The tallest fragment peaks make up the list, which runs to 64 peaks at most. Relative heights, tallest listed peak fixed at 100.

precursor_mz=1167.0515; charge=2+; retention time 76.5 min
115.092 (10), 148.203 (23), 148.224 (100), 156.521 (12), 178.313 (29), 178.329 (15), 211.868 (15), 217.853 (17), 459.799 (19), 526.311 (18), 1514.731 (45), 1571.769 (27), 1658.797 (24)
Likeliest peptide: GTLSMANSGPNTNGSQFFVTFR
Estimated probability: 0.60
Precursor neutral mass: 2332.088 Da
What each peak is: 1514.731 -> y13, 1571.769 -> y14, 1658.797 -> y15

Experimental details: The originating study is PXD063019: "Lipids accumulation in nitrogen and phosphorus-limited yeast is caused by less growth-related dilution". Species in the dataset: Yarrowia lipolytica and Rhodotorula toruloides. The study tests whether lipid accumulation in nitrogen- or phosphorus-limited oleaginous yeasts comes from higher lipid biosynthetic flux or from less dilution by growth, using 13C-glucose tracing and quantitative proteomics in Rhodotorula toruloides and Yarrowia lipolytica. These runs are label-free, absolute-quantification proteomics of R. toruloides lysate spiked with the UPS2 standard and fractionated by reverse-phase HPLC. Sample conditions: strain: IFO0880; material: cells; method: label-free data-dependent acquisition, Orbitrap Fusion Lumos. Protease used: trypsin. Fragmentation type: HCD.